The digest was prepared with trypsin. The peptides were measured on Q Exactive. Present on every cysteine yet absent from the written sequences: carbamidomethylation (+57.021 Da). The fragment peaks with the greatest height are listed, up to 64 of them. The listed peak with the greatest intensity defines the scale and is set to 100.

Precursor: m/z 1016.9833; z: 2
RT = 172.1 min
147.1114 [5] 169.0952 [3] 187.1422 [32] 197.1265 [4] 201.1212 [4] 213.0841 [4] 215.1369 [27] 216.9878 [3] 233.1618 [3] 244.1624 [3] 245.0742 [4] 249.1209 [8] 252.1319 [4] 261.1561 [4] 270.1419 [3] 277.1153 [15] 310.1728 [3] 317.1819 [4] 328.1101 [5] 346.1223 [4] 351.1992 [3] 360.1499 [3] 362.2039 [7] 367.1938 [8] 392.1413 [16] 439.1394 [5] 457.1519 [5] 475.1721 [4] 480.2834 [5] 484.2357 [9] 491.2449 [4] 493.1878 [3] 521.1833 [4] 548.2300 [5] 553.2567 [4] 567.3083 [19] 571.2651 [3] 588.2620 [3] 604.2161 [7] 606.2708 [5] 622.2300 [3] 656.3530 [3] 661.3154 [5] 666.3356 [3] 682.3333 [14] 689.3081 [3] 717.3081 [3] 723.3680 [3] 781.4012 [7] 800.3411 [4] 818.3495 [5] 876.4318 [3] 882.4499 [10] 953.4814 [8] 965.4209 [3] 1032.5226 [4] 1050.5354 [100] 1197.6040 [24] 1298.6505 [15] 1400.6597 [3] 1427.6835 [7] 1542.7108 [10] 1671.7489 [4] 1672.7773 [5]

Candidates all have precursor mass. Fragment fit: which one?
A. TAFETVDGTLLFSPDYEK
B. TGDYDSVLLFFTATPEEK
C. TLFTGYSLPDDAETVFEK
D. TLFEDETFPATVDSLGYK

Candidate D.

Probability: 90%
Annotation: y1 (147.1114); y2 (310.1728); y3 (367.1938); y5 (567.3083); y6 (682.3333); y7 (781.4012); y8 (882.4499); y9 (953.4814); y10 (1050.5354); y11 (1197.6040); y12 (1298.6505); y13 (1427.6835); y14 (1542.7108); y15 (1671.7489); b2 (215.1369); b3 (362.2039); b4 (491.2449); b5 (606.2708); y10-H2O (1032.5226); b2-H2O (197.1265); b5-H2O (588.2620); b6-H2O (717.3081); b7-H2O (818.3495); b8-H2O (965.4209); a2 (187.1422); int(PA) (169.0952); int(TV) (201.1212); int(LF-CO) (233.1618); int(ED) (245.0742); int(TF) (249.1209); int(PAT-H2O) (252.1319); int(LF) (261.1561); int(PAT) (270.1419); int(FE) (277.1153); int(DET-H2O) (328.1101); int(DET) (346.1223); int(FED) (392.1413); int(PATVD) (484.2357); int(DETF) (493.1878); int(FEDE) (521.1833); int(PATVDS) (571.2651)